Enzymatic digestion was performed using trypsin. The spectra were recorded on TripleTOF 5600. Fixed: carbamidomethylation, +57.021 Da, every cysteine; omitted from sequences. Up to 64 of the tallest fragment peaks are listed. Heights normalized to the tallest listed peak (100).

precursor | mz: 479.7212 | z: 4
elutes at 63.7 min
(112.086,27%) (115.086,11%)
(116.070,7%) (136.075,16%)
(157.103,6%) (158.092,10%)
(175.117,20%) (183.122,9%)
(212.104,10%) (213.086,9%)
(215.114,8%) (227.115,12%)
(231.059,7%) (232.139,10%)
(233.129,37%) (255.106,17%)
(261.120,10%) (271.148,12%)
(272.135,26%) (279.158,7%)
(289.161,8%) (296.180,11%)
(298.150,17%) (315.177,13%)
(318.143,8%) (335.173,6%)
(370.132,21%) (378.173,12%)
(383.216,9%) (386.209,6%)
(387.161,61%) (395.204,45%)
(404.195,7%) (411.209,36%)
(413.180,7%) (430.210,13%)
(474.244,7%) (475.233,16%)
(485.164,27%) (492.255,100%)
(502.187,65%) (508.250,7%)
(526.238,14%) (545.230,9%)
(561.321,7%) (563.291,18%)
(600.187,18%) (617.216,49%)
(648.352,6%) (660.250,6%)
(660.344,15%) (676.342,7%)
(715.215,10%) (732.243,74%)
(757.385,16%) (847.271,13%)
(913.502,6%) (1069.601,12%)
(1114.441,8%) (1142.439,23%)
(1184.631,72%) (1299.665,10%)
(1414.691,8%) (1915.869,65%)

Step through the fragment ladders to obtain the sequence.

A precursor at m/z 479.7212 with charge 4+ means a neutral mass of 1914.856 Da.

y series from the C-terminal end, starting value H2O + H+ (19.018):
y1 175.117: +156.099 = R
y2 232.139: +57.022 = G
y3 395.204: +163.065 = Y
y4 492.255: +97.051 = P
y5 563.291: +71.036 = A
y6 660.344: +97.053 = P
y7 757.385: +97.041 = P
y8 913.502: +156.117 = R
y9 1069.601: +156.099 = R
y10 1184.631: +115.030 = D
y11 1299.665: +115.034 = D
y12 1414.691: +115.026 = D
End of the y ladder to MH+: 501.17 = a stretch of undetermined residues

b ladder (N-terminus first), start = proton (1.007):
b2 272.135: +271.128 = a gap that could be D + R
b3 387.161: +115.026 = D
b4 502.187: +115.026 = D
b5 617.216: +115.029 = D
b6 732.243: +115.027 = D
b7 847.271: +115.028 = D

Reading, N- to C-terminus: [271.128 Da]DDDDDRRPPAPYGR (unresolved stretches are given as masses).

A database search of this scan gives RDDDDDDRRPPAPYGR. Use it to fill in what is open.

RD weighs 271.128, for the gap of 271.128.
Its calculated mass is 1914.857 Da, and the precursor gives 1914.856.

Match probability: 99%
Peak annotations: y4 = 492.255, b6 = 732.243, y10 = 1184.631, prec = 1915.869, b4 = 502.187, b3 = 387.161, b5 = 617.216, y3 = 395.204, imm. R-NH3 = 112.086, b4-NH3 = 485.164, b2 = 272.135, b9-NH3 = 1142.439, b3-NH3 = 370.132, y1 = 175.117, y5 = 563.291, b5-NH3 = 600.187, b2-NH3 = 255.106, y4-NH3 = 475.233, imm. Y = 136.075, y7 = 757.385, y6 = 660.344, b7 = 847.271, y3-NH3 = 378.173, y9 = 1069.601, b6-NH3 = 715.215, y11 = 1299.665, y1-NH3 = 158.092, y2 = 232.139, y12 = 1414.691, y2-NH3 = 215.114, internal PYG = 318.143, y4-H2O = 474.244, internal DD = 231.059, y8 = 913.502